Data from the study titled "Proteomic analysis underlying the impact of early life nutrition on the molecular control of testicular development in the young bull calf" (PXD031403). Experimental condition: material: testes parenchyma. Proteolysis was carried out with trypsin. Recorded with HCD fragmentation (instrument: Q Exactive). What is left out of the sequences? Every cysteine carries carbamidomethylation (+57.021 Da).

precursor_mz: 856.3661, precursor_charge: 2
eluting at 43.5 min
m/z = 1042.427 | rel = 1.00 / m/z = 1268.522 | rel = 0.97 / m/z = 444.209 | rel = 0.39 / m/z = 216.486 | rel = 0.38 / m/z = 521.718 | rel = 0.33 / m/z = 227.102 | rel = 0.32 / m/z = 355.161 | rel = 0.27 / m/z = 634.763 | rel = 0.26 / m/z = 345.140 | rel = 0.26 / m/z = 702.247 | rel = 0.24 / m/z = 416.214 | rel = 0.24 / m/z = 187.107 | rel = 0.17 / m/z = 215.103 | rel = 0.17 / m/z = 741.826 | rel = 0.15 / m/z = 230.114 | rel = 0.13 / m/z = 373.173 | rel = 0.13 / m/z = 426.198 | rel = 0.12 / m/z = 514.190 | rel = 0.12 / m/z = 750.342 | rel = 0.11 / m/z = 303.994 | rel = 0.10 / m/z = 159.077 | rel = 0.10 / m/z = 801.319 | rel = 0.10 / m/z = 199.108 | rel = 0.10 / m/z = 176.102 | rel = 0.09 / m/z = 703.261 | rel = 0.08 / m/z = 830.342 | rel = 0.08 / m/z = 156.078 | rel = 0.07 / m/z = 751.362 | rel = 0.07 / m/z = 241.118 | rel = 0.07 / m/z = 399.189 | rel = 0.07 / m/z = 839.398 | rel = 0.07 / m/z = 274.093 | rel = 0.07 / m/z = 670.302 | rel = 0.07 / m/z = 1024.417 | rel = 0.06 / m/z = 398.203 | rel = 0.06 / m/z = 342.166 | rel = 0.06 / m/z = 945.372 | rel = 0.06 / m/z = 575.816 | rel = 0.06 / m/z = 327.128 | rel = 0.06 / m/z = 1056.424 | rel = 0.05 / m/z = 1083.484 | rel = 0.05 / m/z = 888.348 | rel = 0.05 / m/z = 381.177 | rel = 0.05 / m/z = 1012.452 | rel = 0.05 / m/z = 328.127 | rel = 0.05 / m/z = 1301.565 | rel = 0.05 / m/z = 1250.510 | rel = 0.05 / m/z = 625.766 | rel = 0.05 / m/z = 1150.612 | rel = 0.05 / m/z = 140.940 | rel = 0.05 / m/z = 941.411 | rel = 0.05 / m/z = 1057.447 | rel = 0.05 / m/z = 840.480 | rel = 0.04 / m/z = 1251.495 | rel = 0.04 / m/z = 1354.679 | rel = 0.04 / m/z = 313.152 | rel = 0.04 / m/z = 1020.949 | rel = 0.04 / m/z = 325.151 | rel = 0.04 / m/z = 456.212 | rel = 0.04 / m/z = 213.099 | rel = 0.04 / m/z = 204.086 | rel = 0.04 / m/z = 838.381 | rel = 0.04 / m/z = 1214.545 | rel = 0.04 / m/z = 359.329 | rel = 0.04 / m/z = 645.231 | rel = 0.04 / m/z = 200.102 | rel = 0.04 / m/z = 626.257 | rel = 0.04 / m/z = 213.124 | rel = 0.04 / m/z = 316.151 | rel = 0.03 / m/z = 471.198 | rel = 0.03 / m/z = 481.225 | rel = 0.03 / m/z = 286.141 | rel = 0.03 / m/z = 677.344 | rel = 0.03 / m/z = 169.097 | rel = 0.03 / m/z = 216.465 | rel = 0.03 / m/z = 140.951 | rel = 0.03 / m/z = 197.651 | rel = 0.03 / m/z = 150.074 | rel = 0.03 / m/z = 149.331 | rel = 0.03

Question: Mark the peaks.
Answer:
m/z 156.08: y1 +H
m/z 213.10: y2 +G
m/z 328.13: y3 +D
m/z 514.19: y5 +GE
m/z 645.23: y6 +M
m/z 702.25: y7 +G
m/z 801.32: y8 +V
m/z 888.35: y9 +S
m/z 945.37: y10 +G
m/z 1042.43: y11 +P
m/z 521.72: y11^2
m/z 1268.52: y13 +PE
m/z 634.76: y13^2
m/z 215.10: b2 +N[Deamidated]V
m/z 316.15: b3 +T
m/z 373.17: b4 +G
m/z 444.21: b5 +A
m/z 670.30: b7 +PE
m/z 1024.42: y11-18
m/z 1250.51: y13-18
m/z 625.77: y13-18^2
m/z 355.16: b4-18
m/z 426.20: b5-18
m/z 187.11: a2
m/z 416.21: a5
m/z 159.08: TG internal
m/z 169.10: AP internal
m/z 199.11: PE-28 internal
m/z 227.10: PE internal
m/z 230.11: TGA internal
m/z 381.18: PEPG internal
m/z 398.20: PGSVG internal

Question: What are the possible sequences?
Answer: N[Deamidated]VTGAPEPGSVGMGEDGH [98%]

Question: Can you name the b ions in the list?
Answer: b2, b3, b4, b5 and b7.

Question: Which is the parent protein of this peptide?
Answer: Amine oxidase (LOC100138645, A0AAA9T3Z5), residues 770 to 787.

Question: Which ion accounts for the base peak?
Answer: m/z 1042.427, ion y11, the last 11 residues (PGSVGMGEDGH), charge 1+.